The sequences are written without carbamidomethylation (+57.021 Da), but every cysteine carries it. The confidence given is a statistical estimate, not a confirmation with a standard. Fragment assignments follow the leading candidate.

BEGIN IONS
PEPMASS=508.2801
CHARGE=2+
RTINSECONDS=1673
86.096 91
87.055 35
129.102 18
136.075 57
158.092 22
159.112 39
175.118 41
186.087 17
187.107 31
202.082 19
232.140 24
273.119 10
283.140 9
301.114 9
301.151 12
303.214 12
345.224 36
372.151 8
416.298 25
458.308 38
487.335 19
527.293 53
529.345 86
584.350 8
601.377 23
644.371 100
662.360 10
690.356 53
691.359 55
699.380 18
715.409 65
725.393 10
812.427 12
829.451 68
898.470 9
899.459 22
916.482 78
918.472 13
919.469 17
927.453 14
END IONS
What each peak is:
mz,ion
175.118,y1 +R
232.140,y2 +G
345.224,y3 +I
458.308,y4 +I
529.345,y5 +A
644.371,y6 +D
715.409,y7 +A
829.451,y8 +N
916.482,y9 +S
187.107,b2 +VS
301.151,b3 +N
158.092,y1-NH3
812.427,y8-NH3
898.470,y9-H2O
899.459,y9-NH3
283.140,b3-H2O
159.112,a2
186.087,int NA
202.082,int SN
273.119,int SNA
301.114,int NAD
372.151,int NADA
86.096,immonium L/I
87.055,immonium N
Top hit: VSNADAIIGR
Probability correct: 99%
Theoretical neutral mass: 1014.5458 Da
Mass error: -0.2 ppm
Bond coverage: 9 of 9
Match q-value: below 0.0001
Residues the ladder does not order: none
Probable co-eluting peptide: QRIEYIDNALKR (3+, m/z 506.95): y2 303.214, y3 416.298, y4 487.335, b4 527.293, y5 601.377, b5 690.356, b7 918.472

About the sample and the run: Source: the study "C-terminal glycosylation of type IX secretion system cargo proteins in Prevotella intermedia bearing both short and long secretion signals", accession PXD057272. The sample under study is from Prevotella intermedia ATCC 25611 = DSM 20706. The sample: strain: ATCC 25611; medium: brain-heart infusion and tryptic soy broth with hemin, vitamin K and cysteine; time: 24 h growth. Proteins were digested with trypsin. Acquisition was done on Orbitrap Fusion Lumos.